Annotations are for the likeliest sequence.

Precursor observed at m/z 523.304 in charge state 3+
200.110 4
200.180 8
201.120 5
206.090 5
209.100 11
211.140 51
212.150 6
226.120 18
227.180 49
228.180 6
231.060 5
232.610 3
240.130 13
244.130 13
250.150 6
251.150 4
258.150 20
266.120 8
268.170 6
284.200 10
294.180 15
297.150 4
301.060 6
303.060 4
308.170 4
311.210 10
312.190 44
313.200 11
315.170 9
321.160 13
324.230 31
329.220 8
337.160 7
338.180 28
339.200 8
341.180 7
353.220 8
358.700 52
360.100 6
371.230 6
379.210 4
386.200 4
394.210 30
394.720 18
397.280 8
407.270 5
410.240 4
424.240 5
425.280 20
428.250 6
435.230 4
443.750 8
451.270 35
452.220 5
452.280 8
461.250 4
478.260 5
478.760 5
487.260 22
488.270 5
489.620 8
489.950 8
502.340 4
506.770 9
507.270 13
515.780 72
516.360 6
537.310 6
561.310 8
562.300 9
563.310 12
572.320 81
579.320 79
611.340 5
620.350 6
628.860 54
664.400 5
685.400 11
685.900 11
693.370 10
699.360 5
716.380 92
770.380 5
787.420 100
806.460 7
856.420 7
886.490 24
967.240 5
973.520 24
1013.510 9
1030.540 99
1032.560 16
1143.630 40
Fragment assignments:
m/z 338.180: y(2)
m/z 451.270: y(3)
m/z 579.320: y(4)
m/z 716.380: y(5)
m/z 358.700: y(5) 2+
m/z 787.420: y(6)
m/z 394.210: y(6) 2+
m/z 886.490: y(7)
m/z 443.750: y(7) 2+
m/z 973.520: y(8)
m/z 487.260: y(8) 2+
m/z 1030.540: y(9)
m/z 515.780: y(9) 2+
m/z 1143.630: y(10)
m/z 572.320: y(10) 2+
m/z 628.860: y(11) 2+
m/z 685.400: y(12) 2+
m/z 489.620: y(13) 3+
m/z 312.190: b(3)
m/z 425.280: b(4)
m/z 321.160: y(2)-NH3
m/z 561.310: y(4)-H2O
m/z 562.300: y(4)-NH3
m/z 699.360: y(5)-NH3
m/z 770.380: y(6)-NH3
m/z 435.230: y(7)-NH3 2+
m/z 478.260: y(8)-H2O 2+
m/z 478.760: y(8)-NH3 2+
m/z 1013.510: y(9)-NH3
m/z 506.770: y(9)-H2O 2+
m/z 507.270: y(9)-NH3 2+
m/z 563.310: y(10)-H2O 2+
m/z 620.350: y(11)-NH3 2+
m/z 294.180: b(3)-H2O
m/z 407.270: b(4)-H2O
m/z 664.400: b(7)-H2O
m/z 284.200: a(3)
m/z 397.280: a(4)
m/z 226.120: int. GSV-H2O
m/z 244.130: int. GSV
m/z 308.170: int. VAH
m/z 324.230: int. PIL
m/z 337.160: int. AHQ
m/z 371.230: int. LLGS
m/z 379.210: int. HQI
m/z 489.950: y(13) 3+ M+1
m/z 685.900: y(12) 2+ M+1
Peptide: TPILLGSVAHQIYR [secure]
Calculated monoisotopic mass: 1566.8882 Da
Explained intensity: 74%
Backbone bonds with an ion: 12 of 13
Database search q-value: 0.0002
Protein's organism: Rattus norvegicus
Order not fixed by the main ion series: Y13-R14

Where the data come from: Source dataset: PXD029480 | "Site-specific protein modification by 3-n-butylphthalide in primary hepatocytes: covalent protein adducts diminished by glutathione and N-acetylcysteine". The sample under study is from Rattus norvegicus. The sample was digested using trypsin. Instrument for these spectra: Q Exactive HF-X.